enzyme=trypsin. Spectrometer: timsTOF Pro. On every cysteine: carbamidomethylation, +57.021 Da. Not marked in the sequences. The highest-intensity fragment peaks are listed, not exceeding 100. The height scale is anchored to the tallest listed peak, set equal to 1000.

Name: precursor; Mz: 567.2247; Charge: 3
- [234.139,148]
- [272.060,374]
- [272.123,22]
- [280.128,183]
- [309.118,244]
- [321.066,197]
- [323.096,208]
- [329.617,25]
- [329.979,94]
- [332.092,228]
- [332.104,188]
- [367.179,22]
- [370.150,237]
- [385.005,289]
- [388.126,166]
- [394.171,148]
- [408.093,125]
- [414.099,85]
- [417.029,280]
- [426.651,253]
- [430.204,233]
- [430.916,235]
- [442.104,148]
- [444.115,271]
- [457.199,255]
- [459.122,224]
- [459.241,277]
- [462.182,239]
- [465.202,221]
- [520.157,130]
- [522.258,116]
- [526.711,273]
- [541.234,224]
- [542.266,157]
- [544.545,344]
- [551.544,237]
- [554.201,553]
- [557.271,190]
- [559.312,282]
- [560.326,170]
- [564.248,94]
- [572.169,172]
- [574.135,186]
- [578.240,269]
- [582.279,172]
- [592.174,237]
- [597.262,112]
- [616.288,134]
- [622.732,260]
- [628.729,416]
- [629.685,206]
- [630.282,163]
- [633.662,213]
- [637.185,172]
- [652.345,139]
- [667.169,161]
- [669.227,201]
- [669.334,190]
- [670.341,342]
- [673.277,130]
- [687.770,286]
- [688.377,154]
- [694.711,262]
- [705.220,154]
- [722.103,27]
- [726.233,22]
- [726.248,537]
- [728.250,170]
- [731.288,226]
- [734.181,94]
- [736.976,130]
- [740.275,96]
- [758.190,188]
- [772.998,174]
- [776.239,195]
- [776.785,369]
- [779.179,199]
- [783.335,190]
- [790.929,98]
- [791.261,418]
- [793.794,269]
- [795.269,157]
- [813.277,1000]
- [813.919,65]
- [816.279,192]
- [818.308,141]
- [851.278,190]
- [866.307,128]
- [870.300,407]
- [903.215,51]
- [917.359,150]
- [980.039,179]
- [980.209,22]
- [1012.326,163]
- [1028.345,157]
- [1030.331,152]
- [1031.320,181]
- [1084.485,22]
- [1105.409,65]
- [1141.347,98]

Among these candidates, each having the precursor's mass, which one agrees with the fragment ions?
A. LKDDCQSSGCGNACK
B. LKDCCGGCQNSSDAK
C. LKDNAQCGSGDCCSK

Best fit: C
How many b and y ions match? 1 for A, 1 for B and 9 for C.

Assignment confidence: 0.99
Identified fragments: {"y2": 234.139, "y3": 394.171, "int(CCS)": 408.093, "y8-18(2+)": 426.651, "y4": 554.201, "y5": 669.227, "b6": 670.341, "y6": 726.248, "y14(2+)": 793.794, "y7-18": 795.269, "y7": 813.277, "y8": 870.300, "y9-18": 1012.326, "y9": 1030.331, "y10-17": 1141.347}